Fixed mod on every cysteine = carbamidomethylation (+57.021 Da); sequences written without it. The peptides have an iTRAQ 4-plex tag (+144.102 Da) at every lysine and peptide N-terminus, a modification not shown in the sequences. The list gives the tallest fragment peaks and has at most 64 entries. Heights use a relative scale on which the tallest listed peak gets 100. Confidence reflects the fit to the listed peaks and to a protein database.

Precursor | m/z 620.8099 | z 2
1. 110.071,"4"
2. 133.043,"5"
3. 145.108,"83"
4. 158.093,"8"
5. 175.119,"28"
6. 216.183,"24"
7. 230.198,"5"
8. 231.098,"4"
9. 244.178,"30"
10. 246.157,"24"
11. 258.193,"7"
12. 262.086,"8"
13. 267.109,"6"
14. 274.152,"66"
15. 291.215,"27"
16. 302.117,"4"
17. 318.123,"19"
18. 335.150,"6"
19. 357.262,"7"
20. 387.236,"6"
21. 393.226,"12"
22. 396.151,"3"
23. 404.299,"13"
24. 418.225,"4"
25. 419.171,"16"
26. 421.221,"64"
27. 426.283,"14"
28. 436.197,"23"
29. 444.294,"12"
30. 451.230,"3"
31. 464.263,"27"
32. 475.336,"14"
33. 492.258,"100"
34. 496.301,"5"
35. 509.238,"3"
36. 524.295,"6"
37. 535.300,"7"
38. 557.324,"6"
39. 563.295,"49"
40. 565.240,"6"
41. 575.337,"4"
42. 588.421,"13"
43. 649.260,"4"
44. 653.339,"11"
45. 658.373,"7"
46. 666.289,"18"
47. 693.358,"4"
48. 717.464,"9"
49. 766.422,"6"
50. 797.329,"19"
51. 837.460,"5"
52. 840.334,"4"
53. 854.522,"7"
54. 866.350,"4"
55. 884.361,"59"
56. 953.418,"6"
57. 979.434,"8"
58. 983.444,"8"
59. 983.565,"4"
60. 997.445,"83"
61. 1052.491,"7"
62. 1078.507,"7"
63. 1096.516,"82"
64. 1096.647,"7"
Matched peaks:
175.119 → y1
335.150 → y2
436.197 → y3
565.240 → y4
666.289 → y5
797.329 → y6
884.361 → y7
997.445 → y8
244.178 → b1
357.262 → b2
444.294 → b3
575.337 → b4
158.093 → y1-NH3
318.123 → y2-NH3
419.171 → y3-NH3
649.260 → y5-NH3
866.350 → y7-H2O
979.434 → y8-H2O
426.283 → b3-H2O
557.324 → b4-H2O
658.373 → b5-H2O
216.183 → a1
133.043 → Imm-C(cam)
145.108 → intact tag
Best match: VLSMTETCR - almost certain
Mods: only the fixed ones
Calculated monoisotopic mass: 1239.6073 Da
Share of listed intensity explained: 43%
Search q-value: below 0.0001
Measured neutral mass: 1239.605 Da

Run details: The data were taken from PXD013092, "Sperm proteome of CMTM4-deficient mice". The biological source of the sample is Mus musculus. Experimental condition: material: sperm; itraq mix: Cmtm4 knockout and wild type. Protease: trypsin. The experiment used Q Exactive as its mass spectrometer.